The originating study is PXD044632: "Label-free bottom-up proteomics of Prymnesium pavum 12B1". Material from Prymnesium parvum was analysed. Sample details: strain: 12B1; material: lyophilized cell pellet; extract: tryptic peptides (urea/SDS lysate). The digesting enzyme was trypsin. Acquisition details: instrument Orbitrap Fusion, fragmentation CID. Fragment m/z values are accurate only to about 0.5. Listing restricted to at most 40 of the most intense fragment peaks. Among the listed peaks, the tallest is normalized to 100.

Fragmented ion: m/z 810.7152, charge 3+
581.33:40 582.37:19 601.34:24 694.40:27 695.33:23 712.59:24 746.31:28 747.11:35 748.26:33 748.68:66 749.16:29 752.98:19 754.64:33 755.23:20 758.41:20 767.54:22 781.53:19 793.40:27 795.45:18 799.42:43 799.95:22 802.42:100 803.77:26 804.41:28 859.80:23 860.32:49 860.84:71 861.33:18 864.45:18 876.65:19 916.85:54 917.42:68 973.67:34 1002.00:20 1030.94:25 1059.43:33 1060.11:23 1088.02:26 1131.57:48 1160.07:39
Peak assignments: y15^2 at 803.77; y16^2 at 860.32; y17^2 at 916.85; b9 at 712.59; b8-H2O at 581.33; b9-H2O at 694.40; y8-H2O or y14^2 at 746.31; b8-H2O+i at 582.37
Sequence: LGSGGGGLLLDWMHGSQTTADGSGR
Assignment confidence: tentative